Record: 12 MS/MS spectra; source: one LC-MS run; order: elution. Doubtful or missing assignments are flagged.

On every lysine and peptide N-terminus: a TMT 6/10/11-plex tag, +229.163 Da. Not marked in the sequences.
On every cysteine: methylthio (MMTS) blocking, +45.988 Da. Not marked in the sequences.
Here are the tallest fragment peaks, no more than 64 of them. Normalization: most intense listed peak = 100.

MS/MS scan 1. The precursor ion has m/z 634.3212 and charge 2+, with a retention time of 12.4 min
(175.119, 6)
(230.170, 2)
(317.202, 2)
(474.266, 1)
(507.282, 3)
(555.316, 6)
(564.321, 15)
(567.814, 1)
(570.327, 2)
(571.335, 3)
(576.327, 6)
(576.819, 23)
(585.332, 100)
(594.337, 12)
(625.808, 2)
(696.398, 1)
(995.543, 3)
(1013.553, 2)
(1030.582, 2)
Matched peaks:
y1 175.119
y4 474.266
b1 317.202
b5-H3PO4 696.398
b8-H3PO4 995.543
p-H3PO4++ 585.332
p-NH3++ 625.808
intact tag 230.170
Putative peptide: SPRGS[+79.9663]VAER
Conf.: more likely than not, 80%
Runners-up: S[+79.9663]PRGSVAER - less likely, 10%
Species: Mus musculus

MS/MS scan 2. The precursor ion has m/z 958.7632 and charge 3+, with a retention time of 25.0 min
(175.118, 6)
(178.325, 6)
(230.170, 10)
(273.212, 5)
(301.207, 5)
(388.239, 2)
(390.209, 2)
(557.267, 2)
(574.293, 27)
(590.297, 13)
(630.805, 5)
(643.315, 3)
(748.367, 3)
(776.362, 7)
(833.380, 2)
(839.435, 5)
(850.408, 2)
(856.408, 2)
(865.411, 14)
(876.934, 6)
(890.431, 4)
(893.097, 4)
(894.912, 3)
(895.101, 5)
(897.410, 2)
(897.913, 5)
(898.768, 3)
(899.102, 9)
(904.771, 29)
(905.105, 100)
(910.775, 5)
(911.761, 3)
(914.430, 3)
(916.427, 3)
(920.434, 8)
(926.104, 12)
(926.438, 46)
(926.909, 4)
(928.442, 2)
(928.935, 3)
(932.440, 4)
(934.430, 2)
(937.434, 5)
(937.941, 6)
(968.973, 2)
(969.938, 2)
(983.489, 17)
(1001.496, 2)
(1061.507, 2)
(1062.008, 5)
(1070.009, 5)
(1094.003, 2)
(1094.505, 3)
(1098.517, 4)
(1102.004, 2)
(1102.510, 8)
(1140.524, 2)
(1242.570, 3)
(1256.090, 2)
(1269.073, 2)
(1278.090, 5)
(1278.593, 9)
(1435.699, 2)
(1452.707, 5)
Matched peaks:
y1 175.118
y3 390.209
y5 574.293
b1 301.207
b2 388.239
b4 590.297
b6 776.362
b7 833.380
b8 934.430
b16++ 897.410
y5-NH3 557.267
y6-H3PO4 643.315
y8-H3PO4 839.435
y10-H3PO4 983.489
y11-H3PO4 1098.517
y15-H3PO4 1452.707
y22-H3PO4++ 1094.003
b8-H2O 916.427
b21-H3PO4++ 1102.004
a1 273.212
a6 748.367
p-H3PO4+++ 926.104
p-CH4SO+++ 937.434
intact tag 230.170
y22-H3PO4++ iso1 1094.505
Putative peptide: ASSDGEGTM[+15.9949]SRPASVDGSPVS[+79.9663]PSTNR
Conf.: highly likely, 95%
Molecular formula: C108[13C]4H186N34[15N]O49PS
Theoretical neutral mass: 2873.2702 Da
Precursor error: -0.8 ppm
Matched intensity: 31%
Species: Mus musculus

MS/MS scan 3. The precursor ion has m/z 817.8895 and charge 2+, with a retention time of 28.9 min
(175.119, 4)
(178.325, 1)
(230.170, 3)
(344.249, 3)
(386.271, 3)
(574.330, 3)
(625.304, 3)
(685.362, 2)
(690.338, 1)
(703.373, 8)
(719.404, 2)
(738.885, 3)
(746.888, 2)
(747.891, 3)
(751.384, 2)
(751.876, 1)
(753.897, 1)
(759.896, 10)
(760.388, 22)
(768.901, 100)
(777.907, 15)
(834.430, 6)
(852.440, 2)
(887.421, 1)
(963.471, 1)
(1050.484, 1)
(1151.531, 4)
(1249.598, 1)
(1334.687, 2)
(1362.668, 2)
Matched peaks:
y1 175.119
y5 574.330
y6 703.373
b1 386.271
y6-H2O 685.362
y8-H3PO4 887.421
y9-H3PO4 1050.484
y10-H3PO4 1151.531
b4-H3PO4 719.404
b5-H3PO4 834.430
b6-H3PO4 963.471
b9-H3PO4 1249.598
b9-H3PO4++ 625.304
b10-H3PO4 1362.668
p-H3PO4++ 768.901
intact tag 230.170
Putative peptide: RTYS[+79.9663]DEASQLR
Conf.: almost certain, 98%
Molecular formula: C62[13C]4H109N19[15N]O26P
Theoretical neutral mass: 1633.7664 Da
Precursor error: -1.2 ppm
Matched intensity: 68%
Species: Mus musculus

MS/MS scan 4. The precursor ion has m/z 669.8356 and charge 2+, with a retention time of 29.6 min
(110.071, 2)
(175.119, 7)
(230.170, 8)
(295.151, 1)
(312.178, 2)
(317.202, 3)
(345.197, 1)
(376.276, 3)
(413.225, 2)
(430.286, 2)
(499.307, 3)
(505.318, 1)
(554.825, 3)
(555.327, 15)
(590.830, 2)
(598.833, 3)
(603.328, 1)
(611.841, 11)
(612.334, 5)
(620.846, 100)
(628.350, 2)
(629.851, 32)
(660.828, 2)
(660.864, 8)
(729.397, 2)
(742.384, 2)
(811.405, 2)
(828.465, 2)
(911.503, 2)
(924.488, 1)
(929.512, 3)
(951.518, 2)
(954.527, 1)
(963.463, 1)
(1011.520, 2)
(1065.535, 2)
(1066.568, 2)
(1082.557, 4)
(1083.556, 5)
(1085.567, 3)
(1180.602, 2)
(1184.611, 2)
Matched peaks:
y1 175.119
y2 312.178
y3 413.225
y6 742.384
b1 317.202
b2 430.286
y2-NH3 295.151
y7-H3PO4 811.405
y8-H3PO4 924.488
b3-H3PO4 499.307
b4-H3PO4 628.350
b5-H3PO4 729.397
b6-H3PO4 828.465
b7-H3PO4 929.512
b8-H3PO4 1066.568
p-H3PO4++ 620.846
p-H2O++ 660.828
immonium H 110.071
intact tag 230.170
Putative peptide: SLS[+79.9663]ETVTHR
Conf.: almost certain, 98%
Molecular formula: C50[13C]4H93N15[15N]O21P
Theoretical neutral mass: 1337.6543 Da
Precursor error: +1.7 ppm
Matched intensity: 57%
Species: Mus musculus

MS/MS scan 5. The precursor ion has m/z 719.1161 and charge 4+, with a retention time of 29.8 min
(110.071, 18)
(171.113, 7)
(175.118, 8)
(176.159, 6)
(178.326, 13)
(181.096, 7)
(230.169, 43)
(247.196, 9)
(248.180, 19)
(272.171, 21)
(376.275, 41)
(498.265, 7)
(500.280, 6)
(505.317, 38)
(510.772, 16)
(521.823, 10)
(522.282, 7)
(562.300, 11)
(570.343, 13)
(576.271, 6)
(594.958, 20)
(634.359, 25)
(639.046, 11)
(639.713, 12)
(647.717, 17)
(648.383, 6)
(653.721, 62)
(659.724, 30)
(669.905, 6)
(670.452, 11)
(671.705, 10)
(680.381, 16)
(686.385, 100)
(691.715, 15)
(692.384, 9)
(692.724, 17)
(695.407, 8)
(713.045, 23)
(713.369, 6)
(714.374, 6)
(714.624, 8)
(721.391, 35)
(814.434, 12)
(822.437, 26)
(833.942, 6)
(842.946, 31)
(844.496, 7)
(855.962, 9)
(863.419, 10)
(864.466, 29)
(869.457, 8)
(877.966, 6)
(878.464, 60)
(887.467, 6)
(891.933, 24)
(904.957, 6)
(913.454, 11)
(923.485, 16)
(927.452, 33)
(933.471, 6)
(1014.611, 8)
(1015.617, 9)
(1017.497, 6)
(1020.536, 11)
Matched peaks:
y1 376.275
y2 505.317
y3 634.359
y4 721.391
y5 822.437
y6 923.485
y7 1020.536
y7++ 510.772
b10++ 863.419
b11++ 891.933
b11+++ 594.958
b12++ 927.452
b5-H3PO4++ 521.823
b5-NH3++ 562.300
b6-H3PO4++ 570.343
b10-H3PO4++ 814.434
b11-H3PO4++ 842.946
b12-H3PO4++ 878.464
b14-H2O++ 1017.497
intact tag 230.169
Putative peptide: RKEST[+79.9663]PETEEGAPTTSEEK
Conf.: more likely than not, 75%
Runners-up: RKES[+79.9663]TPETEEGAPTTSEEK - less likely, 20%
Species: Mus musculus

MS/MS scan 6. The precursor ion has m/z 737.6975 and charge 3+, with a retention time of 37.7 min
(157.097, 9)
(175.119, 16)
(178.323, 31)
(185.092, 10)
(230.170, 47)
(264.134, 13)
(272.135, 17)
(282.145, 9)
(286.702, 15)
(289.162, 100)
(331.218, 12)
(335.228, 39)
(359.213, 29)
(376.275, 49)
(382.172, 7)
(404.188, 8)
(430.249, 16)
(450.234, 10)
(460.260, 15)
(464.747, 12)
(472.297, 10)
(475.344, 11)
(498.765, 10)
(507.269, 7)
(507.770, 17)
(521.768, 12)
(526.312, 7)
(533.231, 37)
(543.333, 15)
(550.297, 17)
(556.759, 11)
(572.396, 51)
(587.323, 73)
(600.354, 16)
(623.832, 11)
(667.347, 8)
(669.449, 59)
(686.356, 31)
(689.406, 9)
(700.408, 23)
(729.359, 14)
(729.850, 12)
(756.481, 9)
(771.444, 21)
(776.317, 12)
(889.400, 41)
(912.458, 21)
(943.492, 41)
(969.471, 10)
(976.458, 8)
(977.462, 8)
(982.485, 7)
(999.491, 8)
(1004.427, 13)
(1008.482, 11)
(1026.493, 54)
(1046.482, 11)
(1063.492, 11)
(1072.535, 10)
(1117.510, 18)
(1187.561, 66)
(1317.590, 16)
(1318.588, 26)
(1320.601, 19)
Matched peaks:
y1 376.275
y2 475.344
y3 572.396
y3++ 286.702
y4 669.449
y4++ 335.228
y5 756.481
b2 430.249
b3 543.333
b4 600.354
b7 976.458
b8 1063.492
b7-CH4SO 912.458
b8-CH4SO 999.491
int. SPP-H2O 264.134
int. SPP 282.145
intact tag 230.170
b7 iso1 977.462
Putative peptide: AELGM[+15.9949]NDSPS[+79.9663]QSPPVK
Conf.: about even, 60%
Runners-up: AELGM[+15.9949]NDS[+79.9663]PSQSPPVK - less likely, 25%; AELGM[+15.9949]NDSPSQS[+79.9663]PPVK - less likely, 10%

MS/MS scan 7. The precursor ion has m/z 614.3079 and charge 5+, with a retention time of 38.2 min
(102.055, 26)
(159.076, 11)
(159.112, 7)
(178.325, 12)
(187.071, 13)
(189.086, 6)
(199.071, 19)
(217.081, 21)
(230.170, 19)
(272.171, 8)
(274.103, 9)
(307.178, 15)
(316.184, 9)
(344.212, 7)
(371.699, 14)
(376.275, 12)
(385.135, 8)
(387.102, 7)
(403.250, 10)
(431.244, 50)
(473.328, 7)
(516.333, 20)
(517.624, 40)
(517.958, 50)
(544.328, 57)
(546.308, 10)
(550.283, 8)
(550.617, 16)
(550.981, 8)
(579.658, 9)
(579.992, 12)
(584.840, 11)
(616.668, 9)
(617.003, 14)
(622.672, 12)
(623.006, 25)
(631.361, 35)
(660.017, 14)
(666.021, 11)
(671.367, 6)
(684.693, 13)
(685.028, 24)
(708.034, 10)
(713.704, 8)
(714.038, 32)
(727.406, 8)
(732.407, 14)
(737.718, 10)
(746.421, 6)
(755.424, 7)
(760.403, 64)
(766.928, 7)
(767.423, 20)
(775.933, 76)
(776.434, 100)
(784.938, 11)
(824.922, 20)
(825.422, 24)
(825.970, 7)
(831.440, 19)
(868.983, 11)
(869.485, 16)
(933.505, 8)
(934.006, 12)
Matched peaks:
y2 272.171
y12++ 824.922
y12+++ 550.283
b2 344.212
b3 431.244
b4 544.328
b5 631.361
b6 760.403
b7 831.440
y8-H3PO4++ 584.840
y11-H3PO4++ 727.406
y12-H3PO4++ 775.933
y14-H3PO4++ 868.983
y15-H3PO4++ 933.505
a3 403.250
a4 516.333
a6 732.407
int. SGE 274.103
immonium E 102.055
intact tag 230.170
y12-H3PO4++ iso1 776.434
y12++ iso1 825.422
y14-H3PO4++ iso1 869.485
y15-H3PO4++ iso1 934.006
Putative peptide: GGSISEASGEESVPLGDRGS[+79.9663]QEKPR
Conf.: almost certain, 99%
Molecular formula: C118[13C]8H210N35[15N]2O49P
Theoretical neutral mass: 3066.5025 Da
Precursor error: +0.2 ppm
Matched intensity: 53%
Species: Mus musculus

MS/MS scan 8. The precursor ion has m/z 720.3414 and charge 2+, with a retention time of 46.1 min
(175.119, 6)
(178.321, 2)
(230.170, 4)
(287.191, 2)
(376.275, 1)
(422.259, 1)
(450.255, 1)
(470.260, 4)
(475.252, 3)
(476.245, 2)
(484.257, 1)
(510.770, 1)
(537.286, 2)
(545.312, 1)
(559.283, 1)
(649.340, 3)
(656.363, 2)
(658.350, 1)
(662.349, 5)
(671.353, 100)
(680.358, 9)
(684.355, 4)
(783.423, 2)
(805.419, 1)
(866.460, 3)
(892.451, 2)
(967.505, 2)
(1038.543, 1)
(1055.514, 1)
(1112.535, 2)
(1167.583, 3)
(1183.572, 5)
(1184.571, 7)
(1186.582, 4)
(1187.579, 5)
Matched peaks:
y1 175.119
y4 476.245
b1 287.191
b2 450.255
b3 537.286
b4 684.355
b5 783.423
y5-H3PO4 559.283
y6-H3PO4 658.350
y7-H3PO4 805.419
y8-H3PO4 892.451
y9-H3PO4 1055.514
b6-H3PO4 866.460
b7-H3PO4 967.505
b8-H3PO4 1038.543
b9-H3PO4 1167.583
a2 422.259
a4 656.363
p-H3PO4++ 671.353
intact tag 230.170
Putative peptide: GYSFVT[+79.9663]TAER
Conf.: almost certain, 98%
Molecular formula: C58[13C]4H96N14[15N]O22P
Theoretical neutral mass: 1438.6697 Da
Precursor error: -1.0 ppm
Matched intensity: 73%

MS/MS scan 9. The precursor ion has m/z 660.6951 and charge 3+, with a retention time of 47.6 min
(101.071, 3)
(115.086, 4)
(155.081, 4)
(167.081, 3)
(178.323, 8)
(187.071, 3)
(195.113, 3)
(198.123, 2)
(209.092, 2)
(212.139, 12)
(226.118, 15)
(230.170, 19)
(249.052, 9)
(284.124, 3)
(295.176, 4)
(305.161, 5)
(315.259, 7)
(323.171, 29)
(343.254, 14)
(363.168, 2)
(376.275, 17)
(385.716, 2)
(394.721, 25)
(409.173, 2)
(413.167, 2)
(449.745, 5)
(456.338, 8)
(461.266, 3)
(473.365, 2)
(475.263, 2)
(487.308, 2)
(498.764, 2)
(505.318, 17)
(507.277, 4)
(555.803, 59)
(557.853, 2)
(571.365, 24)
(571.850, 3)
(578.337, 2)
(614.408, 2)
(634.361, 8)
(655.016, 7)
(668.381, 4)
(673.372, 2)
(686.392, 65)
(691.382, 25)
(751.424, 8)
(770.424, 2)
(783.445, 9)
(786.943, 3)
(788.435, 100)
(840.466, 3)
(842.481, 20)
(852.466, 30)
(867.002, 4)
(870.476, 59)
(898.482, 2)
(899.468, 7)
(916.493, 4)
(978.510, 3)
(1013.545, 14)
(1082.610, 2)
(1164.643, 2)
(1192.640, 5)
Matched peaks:
y1 376.275
y2 505.318
y3 634.361
y4 691.382
y5 788.435
y5++ 394.721
y6 916.493
y7 1013.545
y7++ 507.277
y8++ 555.803
b1 343.254
b2 456.338
b3 571.365
b4 686.392
b5 783.445
b6 870.476
b9 1192.640
y2-H2O 487.308
y4-H2O 673.372
y5-H2O 770.424
y5-H2O++ 385.716
y6-H2O 898.482
y6-NH3 899.468
y6-H2O++ 449.745
y7-NH3++ 498.764
b4-H2O 668.381
b6-H2O 852.466
a1 315.259
a6 842.481
a9 1164.643
p-NH3+++ 655.016
int. PG 155.081
int. GE 187.071
int. PP 195.113
int. PQ-CO 198.123
int. PQ 226.118
int. PGE 284.124
int. PPQ 323.171
int. PGEE 413.167
immonium Q 101.071
intact tag 230.170
Putative peptide: ILDDPSPPQPGEEK
Conf.: almost certain, 99%
Molecular formula: C82[13C]8H144N18[15N]2O29
Theoretical neutral mass: 1979.0617 Da
Precursor error: +0.9 ppm
Matched intensity: 88%
Species: Mus musculus

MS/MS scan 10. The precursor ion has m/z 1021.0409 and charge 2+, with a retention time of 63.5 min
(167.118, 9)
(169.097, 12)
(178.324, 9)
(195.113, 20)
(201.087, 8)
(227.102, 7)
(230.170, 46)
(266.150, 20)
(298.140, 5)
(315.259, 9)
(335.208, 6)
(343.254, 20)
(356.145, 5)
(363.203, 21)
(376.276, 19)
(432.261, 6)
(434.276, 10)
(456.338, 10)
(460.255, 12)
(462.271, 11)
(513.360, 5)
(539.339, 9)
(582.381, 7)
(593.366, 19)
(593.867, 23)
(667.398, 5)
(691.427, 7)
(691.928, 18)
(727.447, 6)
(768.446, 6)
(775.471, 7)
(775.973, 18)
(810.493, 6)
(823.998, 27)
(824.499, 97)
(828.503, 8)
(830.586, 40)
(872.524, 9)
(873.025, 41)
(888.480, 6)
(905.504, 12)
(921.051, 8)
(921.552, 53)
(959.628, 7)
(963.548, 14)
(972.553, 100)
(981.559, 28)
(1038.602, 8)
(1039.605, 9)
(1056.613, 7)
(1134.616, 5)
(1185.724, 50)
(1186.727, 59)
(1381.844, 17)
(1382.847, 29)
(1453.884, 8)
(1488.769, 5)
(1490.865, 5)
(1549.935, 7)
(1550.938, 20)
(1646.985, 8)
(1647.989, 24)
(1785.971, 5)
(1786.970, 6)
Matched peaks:
y1 376.276
y2 539.339
y3 667.398
y4 768.446
y5 905.504
b1 343.254
b2 456.338
b3 513.360
y5-NH3 888.480
b4-H3PO4 582.381
b6-H3PO4 810.493
b8-H3PO4 1038.602
a1 315.259
intact tag 230.170
b8-H3PO4 iso1 1039.605
Putative peptide: LLGS[+79.9663]IDIDHTQYK
Conf.: highly likely, 90%
Molecular formula: C83[13C]8H148N19[15N]2O29P
Theoretical neutral mass: 2040.0699 Da
Precursor error: -1.3 ppm
Matched intensity: 16%

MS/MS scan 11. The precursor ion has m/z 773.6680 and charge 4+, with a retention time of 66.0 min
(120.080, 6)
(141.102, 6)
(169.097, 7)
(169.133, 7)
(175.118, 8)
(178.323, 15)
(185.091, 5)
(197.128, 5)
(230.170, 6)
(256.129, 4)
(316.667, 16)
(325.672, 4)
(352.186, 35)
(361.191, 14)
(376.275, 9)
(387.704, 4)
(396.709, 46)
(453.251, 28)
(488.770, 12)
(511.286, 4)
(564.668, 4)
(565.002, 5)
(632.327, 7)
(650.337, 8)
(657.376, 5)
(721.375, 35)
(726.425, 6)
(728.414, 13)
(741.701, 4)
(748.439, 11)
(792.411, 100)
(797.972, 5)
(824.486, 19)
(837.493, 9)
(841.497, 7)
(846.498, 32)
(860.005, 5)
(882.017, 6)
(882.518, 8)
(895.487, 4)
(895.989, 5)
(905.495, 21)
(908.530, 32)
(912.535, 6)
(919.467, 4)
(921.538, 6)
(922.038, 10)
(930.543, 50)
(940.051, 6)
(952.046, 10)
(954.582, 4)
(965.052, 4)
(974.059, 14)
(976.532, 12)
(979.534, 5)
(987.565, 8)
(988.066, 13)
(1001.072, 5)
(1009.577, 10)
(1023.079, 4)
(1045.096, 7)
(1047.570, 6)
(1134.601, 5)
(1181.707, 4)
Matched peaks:
y1 175.118
y15++ 895.487
y17++ 979.534
b4 650.337
b5 721.375
b6 792.411
b7 905.495
b8 976.532
b9 1047.570
b10 1134.601
y8-H3PO4 954.582
y10-H3PO4 1181.707
y13-H3PO4++ 748.439
y14-H3PO4++ 797.972
y15-H3PO4++ 846.498
y16-H3PO4++ 882.017
y17-H3PO4++ 930.543
y18-H3PO4++ 974.059
y19-H3PO4++ 1009.577
y20-H3PO4++ 1045.096
b4-H2O 632.327
b5-CH4SO 657.376
b6-CH4SO 728.414
b7-CH4SO 841.497
b8-CH4SO 912.535
int. PA-CO 141.102
int. PA 169.097
int. PV-CO 169.133
int. SP 185.091
int. PV 197.128
int. ASP 256.129
int. PVSNL 511.286
intact tag 230.170
y16-H3PO4++ iso1 882.518
y15++ iso1 895.989
Putative peptide: TM[+15.9949]ATAALAASPAPVSNLQVQVLTS[+79.9663]LRR
Conf.: about even, 60%
Runners-up: TM[+15.9949]ATAALAASPAPVSNLQVQVLT[+79.9663]SLRR - less likely, 30%; TM[+15.9949]ATAALAASPAPVS[+79.9663]NLQVQVLTSLRR - less likely, 10%

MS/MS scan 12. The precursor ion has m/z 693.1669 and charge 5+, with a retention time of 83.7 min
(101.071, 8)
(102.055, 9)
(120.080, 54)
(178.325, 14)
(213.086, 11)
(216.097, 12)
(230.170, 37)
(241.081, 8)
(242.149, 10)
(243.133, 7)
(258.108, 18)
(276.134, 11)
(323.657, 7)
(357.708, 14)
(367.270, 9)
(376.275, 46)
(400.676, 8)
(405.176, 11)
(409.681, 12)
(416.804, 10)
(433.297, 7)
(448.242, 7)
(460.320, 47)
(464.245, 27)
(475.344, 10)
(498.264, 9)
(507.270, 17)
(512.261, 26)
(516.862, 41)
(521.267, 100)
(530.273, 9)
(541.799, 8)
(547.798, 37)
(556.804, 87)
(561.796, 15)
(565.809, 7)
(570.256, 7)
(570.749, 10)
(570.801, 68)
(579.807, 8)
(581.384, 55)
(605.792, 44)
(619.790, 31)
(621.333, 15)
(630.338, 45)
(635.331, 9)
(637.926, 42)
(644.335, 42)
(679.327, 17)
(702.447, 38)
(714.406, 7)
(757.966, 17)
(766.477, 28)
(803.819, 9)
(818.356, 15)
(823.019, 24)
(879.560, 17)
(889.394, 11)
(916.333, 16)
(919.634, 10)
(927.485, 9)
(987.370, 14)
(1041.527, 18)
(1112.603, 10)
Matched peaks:
y1 376.275
y2++ 367.270
y3++ 416.804
y4 919.634
y4++ 460.320
y5++ 516.862
y6++ 581.384
y7++ 637.926
y8++ 702.447
y9++ 766.477
y10++ 823.019
y11++ 879.560
b2 448.242
y9-NH3++ 757.966
int. GAS 216.097
int. FQE 405.176
immonium Q 101.071
immonium E 102.055
immonium F 120.080
intact tag 230.170
Putative peptide: AM[+15.9949]S[+79.9663]QDGASQFQEVILQELELSVKK
Conf.: more likely than not, 75%
Runners-up: AM[+15.9949]SQDGAS[+79.9663]QFQEVILQELELSVKK - less likely, 25%
Species: Mus musculus

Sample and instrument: The specimen is from Mus musculus. Recorded for this sample: strain: C57BL/6J; material: quadriceps muscle; extract: TiO2 phosphopeptide enrichment (acetyl-lysine flow-through); sex: female; mixed groups: young, aged, aged + Corylin, pooled reference. Protease for the digest: trypsin. Which instrument? Orbitrap Fusion Lumos.